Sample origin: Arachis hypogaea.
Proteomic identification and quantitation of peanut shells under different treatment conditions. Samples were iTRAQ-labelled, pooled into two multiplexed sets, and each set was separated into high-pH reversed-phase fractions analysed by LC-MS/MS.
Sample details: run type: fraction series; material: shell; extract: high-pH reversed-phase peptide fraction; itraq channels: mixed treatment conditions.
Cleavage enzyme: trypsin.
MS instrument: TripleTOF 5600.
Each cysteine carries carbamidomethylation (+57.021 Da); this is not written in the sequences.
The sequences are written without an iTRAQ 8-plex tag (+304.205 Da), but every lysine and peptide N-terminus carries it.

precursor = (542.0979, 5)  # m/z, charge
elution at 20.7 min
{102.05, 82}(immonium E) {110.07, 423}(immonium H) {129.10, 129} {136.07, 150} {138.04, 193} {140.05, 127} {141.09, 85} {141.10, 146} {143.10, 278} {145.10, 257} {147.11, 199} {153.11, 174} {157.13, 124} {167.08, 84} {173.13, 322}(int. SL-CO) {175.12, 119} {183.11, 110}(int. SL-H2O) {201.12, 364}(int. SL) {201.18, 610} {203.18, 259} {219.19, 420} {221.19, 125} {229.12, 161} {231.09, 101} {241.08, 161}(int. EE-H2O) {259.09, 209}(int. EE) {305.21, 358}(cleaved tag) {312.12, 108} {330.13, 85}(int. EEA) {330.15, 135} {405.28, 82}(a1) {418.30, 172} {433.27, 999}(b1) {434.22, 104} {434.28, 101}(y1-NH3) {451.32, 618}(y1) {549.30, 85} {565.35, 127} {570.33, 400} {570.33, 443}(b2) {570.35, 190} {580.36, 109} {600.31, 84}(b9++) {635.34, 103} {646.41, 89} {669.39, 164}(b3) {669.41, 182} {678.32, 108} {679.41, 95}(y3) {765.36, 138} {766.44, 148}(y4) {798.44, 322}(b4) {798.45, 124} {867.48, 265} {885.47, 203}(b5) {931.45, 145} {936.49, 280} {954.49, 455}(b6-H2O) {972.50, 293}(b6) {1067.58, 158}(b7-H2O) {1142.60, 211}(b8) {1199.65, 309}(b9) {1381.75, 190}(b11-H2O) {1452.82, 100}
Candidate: QHVESSLGGVTVEEAISNNK (95%)
Modified residues: only the fixed ones
Backbone bonds with an ion: 11 of 19
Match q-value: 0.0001